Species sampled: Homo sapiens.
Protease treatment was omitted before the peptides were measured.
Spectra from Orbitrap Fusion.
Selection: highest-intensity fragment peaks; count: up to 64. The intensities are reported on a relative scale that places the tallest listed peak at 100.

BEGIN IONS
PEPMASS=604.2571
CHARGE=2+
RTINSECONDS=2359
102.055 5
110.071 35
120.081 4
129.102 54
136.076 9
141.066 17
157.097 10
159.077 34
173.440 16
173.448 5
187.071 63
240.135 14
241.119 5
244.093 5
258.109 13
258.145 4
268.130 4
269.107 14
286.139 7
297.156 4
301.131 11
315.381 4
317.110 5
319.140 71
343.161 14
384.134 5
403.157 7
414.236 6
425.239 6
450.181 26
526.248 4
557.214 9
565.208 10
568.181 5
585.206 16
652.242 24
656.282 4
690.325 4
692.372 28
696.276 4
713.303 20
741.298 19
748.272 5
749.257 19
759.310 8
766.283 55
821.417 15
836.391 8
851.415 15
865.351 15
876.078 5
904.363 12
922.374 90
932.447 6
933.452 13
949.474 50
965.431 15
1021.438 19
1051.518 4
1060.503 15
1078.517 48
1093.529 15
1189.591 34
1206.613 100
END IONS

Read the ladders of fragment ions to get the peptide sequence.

Precursor m/z = 604.2571, charge = 2+, neutral mass = 1206.500 Da.

y ions: C-terminus first, starting mass water plus a proton (19.018):
y2 319.140: +300.122 = a gap that could be H + Y, or N + W
y3 450.181: +131.041 = M
y4 565.208: +115.027 = D
y5 652.242: +87.034 = S
y6 766.283: +114.041 = N
y7 865.351: +99.068 = V
y8 922.374: +57.023 = G
y9 1021.438: +99.064 = V
From the end of the y ladder to the whole peptide (MH+): 186.07 = a gap that could be W, or A + D, or E + G

b ladder from the N-terminus, baseline proton = 1.007:
b? 187.071: +186.064 = a gap that could be W, or A + D, or E + G
b? 286.139: +99.068 = V
b? 343.161: +57.022 = G

Partial sequence: (186.064 Da)VGVNSDM(300.122 Da).

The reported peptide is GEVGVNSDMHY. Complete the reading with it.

186.064: GE, 186.064 by calculation
300.122: HY, 300.122 by calculation
The whole peptide comes to 1206.498 Da, against 1206.500 measured.

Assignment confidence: very high, 99%
Labelled peaks: 319.140 [y2]; 450.181 [y3]; 565.208 [y4]; 652.242 [y5]; 766.283 [y6]; 865.351 [y7]; 922.374 [y8]; 1021.438 [y9]; 187.071 [b2]; 286.139 [b3]; 343.161 [b4]; 301.131 [y2-H2O]; 748.272 [y6-H2O]; 749.257 [y6-NH3]; 904.363 [y8-H2O]; 268.130 [b3-H2O]; 741.298 [b8-NH3]; 159.077 [a2]; 258.145 [a3]; 129.102 [internal VG-CO]; 157.097 [internal VG]; 269.107 [internal MH]; 317.110 [internal NSD]; 384.134 [internal DMH]; 102.055 [immonium E]; 110.071 [immonium H]; 136.076 [immonium Y]